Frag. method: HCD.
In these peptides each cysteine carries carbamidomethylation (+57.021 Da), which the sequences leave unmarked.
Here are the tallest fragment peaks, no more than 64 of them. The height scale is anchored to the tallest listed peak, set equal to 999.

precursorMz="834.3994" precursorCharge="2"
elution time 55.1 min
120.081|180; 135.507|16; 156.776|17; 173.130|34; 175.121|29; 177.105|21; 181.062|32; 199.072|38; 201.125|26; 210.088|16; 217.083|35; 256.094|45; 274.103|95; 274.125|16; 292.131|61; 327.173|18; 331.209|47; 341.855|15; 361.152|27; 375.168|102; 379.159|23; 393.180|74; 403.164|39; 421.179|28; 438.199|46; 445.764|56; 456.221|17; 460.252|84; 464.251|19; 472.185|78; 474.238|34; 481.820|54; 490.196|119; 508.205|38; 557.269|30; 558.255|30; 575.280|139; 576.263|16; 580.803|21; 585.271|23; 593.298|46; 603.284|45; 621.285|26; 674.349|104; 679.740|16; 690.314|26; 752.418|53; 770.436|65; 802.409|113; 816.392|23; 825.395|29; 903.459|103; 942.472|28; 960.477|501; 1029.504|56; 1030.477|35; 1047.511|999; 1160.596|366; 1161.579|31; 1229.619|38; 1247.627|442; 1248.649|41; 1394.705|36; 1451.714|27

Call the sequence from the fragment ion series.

Precursor record: m/z 834.3994 | charge 2+ | neutral mass 1666.784 Da.

From the C-terminus, the y series, with water plus one proton (19.018) as its origin:
y1 175.121: +156.103 = R
y(n) 331.209: +156.088 = a gap that could be R, or G + V
y(n) 460.252: +129.043 = E
y(n) 575.280: +115.028 = D
y(n) 674.349: +99.069 = V
y(n) 802.409: +128.060 = Q
y(n) 903.459: +101.050 = T
y(n) 960.477: +57.018 = G
y(n) 1047.511: +87.034 = S
y(n) 1160.596: +113.085 = L/I
y(n) 1247.627: +87.031 = S
y(n) 1394.705: +147.078 = F
y(n) 1451.714: +57.009 = G
Delta (MH+ - last y): 216.08 = a gap that could be D + T, or E + S

b ladder, starting at 1.007 for a proton, read from the N-terminus:
b2 217.083: +216.076 = a gap that could be D + T, or E + S
b3 274.103: +57.020 = G
b4 421.179: +147.076 = F
b5 508.205: +87.026 = S
b6 621.285: +113.080 = L/I

Sequence with mass gaps: [216.076]GFSLSGTQVDE[156.088]R. Any L could be I.

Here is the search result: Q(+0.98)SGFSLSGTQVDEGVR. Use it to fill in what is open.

Q(+0.98)S accounts for the 216.076 gap (calc. 216.075).
GV accounts for the 156.088 gap (calc. 156.090).
Total: 1666.780 Da calculated, 1666.784 Da from the precursor.

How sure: very high, 99%
Peak labels:
1047.511: y10
960.477: y9
1247.627: y12
1160.596: y11
120.081: imm(F)
575.280: y5
490.196: b5-H2O
802.409: y7
674.349: y6
903.459: y8
274.103: b3
460.252: y4
393.180: a4
292.131: int(SGF)
1029.504: y10-H2O
331.209: y3
593.298: a6
603.284: b6-H2O
256.094: b3-H2O
403.164: b4-H2O
508.205: b5
199.072: b2-H2O
1229.619: y12-H2O
1394.705: y13
1030.477: y10-NH3
217.083: b2
173.130: int(SL-CO)
558.255: y5-NH3
557.269: y5-H2O
825.395: precursor-H2O²⁺
175.121: y1
942.472: y9-H2O
421.179: b4
1451.714: y14
621.285: b6
201.125: int(SL)
690.314: b7-H2O
580.803: y11²⁺